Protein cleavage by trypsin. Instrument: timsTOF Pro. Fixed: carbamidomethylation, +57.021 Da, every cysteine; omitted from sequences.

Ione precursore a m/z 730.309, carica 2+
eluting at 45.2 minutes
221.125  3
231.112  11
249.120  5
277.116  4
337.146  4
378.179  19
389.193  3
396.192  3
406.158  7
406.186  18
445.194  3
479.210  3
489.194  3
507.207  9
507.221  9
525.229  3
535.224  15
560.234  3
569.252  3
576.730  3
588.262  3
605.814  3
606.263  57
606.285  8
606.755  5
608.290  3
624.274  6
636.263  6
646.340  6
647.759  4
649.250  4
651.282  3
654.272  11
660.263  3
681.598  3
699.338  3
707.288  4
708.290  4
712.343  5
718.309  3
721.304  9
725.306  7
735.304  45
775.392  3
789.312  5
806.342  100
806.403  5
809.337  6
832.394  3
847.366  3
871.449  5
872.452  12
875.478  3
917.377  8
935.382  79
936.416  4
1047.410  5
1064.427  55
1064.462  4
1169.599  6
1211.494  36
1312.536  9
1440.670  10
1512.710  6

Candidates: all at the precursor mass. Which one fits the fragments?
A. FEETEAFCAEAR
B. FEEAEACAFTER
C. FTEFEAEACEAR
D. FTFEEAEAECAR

Candidate D.

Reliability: 0.99
What each peak is: a2 221.125; b2-H2O 231.112; b2 249.120; int(FE) 277.116; b3-H2O 378.179; b3 396.192; int(FEE) 406.158; y3 406.186; int(TFEE) 507.207; b4-H2O 507.221; b4 525.229; y4 535.224; y5-H2O 588.262; y5 606.263; b5-H2O 636.263; y11-H2O++ 647.759; b5 654.272; b6-H2O 707.288; precursor-H2O++ 721.304; b6 725.306; y6 735.304; y7-NH3 789.312; y7 806.342; y8-H2O 917.377; y8 935.382; y9-NH3 1047.410; y9 1064.427; y10 1211.494; y11 1312.536